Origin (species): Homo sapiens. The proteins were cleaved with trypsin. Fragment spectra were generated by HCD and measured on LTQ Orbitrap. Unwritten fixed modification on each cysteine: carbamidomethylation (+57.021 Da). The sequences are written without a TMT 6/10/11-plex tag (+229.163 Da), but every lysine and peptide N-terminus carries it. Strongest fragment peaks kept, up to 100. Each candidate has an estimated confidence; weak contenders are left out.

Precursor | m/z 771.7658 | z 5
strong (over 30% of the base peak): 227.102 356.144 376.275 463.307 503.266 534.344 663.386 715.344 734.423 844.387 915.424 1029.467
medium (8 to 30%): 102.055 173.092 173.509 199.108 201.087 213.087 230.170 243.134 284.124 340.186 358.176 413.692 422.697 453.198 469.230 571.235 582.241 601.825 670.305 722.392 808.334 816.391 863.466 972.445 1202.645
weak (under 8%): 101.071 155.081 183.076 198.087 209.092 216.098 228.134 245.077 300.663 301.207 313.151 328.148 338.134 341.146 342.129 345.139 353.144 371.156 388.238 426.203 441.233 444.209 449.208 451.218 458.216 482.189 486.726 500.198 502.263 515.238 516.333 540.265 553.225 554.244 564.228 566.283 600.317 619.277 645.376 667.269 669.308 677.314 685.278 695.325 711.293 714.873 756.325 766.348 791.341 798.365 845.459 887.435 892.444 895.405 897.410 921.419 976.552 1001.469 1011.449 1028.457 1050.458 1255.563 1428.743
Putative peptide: ASDPDEAGGPEGSEAVQSGTPEEPEPELEAEASK (confidence 99%)
Formula: C155[13C]8H254N38[15N]2O67
Theoretical neutral mass: 3853.7907 Da
Share of listed intensity explained: 84%
Bond coverage: 20 of 33
Identified fragments:
  376.275 y1
  463.307 y2
  534.344 y3
  663.386 y4
  734.423 y5
  863.466 y6
  976.552 y7
  1202.645 y9
  601.825 y9(2+)
  1428.743 y11
  714.873 y11(2+)
  892.444 y14(2+)
  301.207 b1
  388.238 b2
  503.266 b3
  600.317 b4
  715.344 b5
  844.387 b6
  915.424 b7
  972.445 b8
  1029.467 b9
  1255.563 b11
  516.333 y3-H2O
  645.376 y4-H2O
  845.459 y6-H2O
  897.410 b7-H2O
  1011.449 b9-H2O
  816.391 a6
  887.435 a7
  1001.469 a9
  155.081 int. GP
  173.092 int. EA-CO
  183.076 int. EA-H2O
  198.087 int. QS-H2O
  199.108 int. TP
  201.087 int. EA
  209.092 int. PE-H2O
  213.087 int. DP
  216.098 int. QS
  227.102 int. PE
  228.134 int. VQ
  243.134 int. EL
  245.077 int. DE
  284.124 int. GPE
  328.148 int. TPE
  338.134 int. PEE-H2O
  340.186 int. PEL
  341.146 int. GGPE
  342.129 int. PDE
  345.139 int. GSEA
  356.144 int. PEE
  371.156 int. PEGS
  453.198 int. PEEP
  469.230 int. EPEL
  500.198 int. PEGSE
  540.265 int. PELEA
  566.283 int. PEPEL
  571.235 int. PEGSEA
  582.241 int. PEEPE
  669.308 int. PELEAE
  695.325 int. PEPELE
  101.071 immonium Q
  102.055 immonium E
  230.170 cleaved tag